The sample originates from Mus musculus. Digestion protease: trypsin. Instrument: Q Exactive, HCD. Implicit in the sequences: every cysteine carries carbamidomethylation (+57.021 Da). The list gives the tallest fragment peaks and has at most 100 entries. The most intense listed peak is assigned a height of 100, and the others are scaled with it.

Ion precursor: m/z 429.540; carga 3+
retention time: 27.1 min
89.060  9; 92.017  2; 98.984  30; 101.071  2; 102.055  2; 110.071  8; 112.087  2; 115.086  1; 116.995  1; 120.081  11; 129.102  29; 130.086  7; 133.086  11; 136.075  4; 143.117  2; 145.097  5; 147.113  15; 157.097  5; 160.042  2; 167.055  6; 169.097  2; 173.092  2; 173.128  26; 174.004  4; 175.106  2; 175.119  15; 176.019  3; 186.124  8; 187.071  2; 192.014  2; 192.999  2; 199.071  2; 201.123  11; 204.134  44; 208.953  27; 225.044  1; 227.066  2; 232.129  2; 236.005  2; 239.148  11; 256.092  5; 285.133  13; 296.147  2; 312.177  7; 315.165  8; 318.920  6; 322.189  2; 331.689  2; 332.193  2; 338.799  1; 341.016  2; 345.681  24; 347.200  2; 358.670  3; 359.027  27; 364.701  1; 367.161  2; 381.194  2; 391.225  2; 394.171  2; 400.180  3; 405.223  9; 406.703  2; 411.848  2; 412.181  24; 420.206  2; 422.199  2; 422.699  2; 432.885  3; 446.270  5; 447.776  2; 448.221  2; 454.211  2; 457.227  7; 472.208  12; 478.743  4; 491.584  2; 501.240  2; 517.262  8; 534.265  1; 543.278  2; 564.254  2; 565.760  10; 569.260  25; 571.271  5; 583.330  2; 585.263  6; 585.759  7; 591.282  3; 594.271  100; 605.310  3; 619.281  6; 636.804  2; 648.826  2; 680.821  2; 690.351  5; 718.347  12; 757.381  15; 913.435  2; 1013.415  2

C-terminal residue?
R = arginine.

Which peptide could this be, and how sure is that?
VGEREFPCHR
Confidence in the match: near certain
Other candidates: none

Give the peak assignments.
- y1+, 175.12
- y2+, 312.18
- y3+, 472.21
- y4+, 569.26
- y4++, 285.13
- y5++, 358.67
- y7++, 501.24
- y8++, 565.76
- y9++, 594.27
- b2+, 157.10
- b6+, 718.35
- y9-H2O++, 585.26
- y9-NH3++, 585.76
- a2+, 129.10
- a6+, 690.35
- imm E, 102.06
- imm H, 110.07
- imm R-NH3, 112.09
- imm F, 120.08